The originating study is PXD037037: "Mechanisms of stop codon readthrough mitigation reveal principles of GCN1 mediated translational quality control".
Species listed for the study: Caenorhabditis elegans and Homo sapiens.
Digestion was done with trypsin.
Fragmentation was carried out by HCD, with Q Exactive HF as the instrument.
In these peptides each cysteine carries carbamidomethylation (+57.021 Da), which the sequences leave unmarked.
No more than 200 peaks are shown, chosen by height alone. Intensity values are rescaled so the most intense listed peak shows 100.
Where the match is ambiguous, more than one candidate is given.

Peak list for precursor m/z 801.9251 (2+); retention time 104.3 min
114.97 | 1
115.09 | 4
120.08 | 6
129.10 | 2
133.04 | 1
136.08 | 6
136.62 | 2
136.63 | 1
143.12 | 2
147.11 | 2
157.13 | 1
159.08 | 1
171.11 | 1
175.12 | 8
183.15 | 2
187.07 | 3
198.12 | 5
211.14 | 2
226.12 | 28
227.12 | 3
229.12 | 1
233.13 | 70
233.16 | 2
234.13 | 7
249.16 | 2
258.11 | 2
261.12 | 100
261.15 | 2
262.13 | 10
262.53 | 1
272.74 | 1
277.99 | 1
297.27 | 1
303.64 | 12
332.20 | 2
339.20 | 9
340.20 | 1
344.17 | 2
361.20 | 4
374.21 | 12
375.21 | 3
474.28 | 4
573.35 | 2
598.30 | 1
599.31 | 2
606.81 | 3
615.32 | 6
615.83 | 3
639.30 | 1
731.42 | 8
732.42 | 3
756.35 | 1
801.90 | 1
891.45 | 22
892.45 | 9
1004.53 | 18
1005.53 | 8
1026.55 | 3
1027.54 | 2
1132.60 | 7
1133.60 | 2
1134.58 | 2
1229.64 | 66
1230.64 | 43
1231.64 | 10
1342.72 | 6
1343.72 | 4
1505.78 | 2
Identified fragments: 175.12 y1 +R | 361.20 y2 +W | 474.28 y3 +L | 573.35 y4 +V | 731.42 y6 +GT | 891.45 y7 +C | 1004.53 y8 +I | 1132.60 y9 +Q | 1229.64 y10 +P | 615.32 y10^2+ | 1342.72 y11 +L | 1505.78 y12 +Y | 261.12 b2 +PY | 374.21 b3 +L | 599.31 b5 +PQ | 344.17 y2-17 | 606.81 y10-17^2+ | 233.13 a2 | 159.08 internal GT | 183.15 internal LP-28 | 198.12 internal PQ-28 | 211.14 internal LP | 226.12 internal PQ | 339.20 internal LPQ | 133.04 imm(C(cam)) | 136.08 imm(Y) | 227.12 internal PQ 13C | 234.13 a2 13C | 262.13 b2 13C | 340.20 internal LPQ 13C | 375.21 b3 13C | 615.83 y10^2+ 13C | 892.45 y7 13C | 1005.53 y8 13C | 1133.60 y9 13C | 1230.64 y10 13C | 1231.64 y10 13C2 | 1343.72 y11 13C
Possible identities:
  PYLPQICGTVLWR | 99%
Modified residues: only the fixed ones
Chemical formula: C75H115N19O18S
Calculated mass: 1601.8388 Da
Precursor error: -2.0 ppm
Matched intensity: 88%
Cleavages seen: 11 of 12
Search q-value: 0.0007
Protein's organism: Homo sapiens
Measured neutral mass: 1601.836 Da
Order not fixed by the main ion series: G8-T9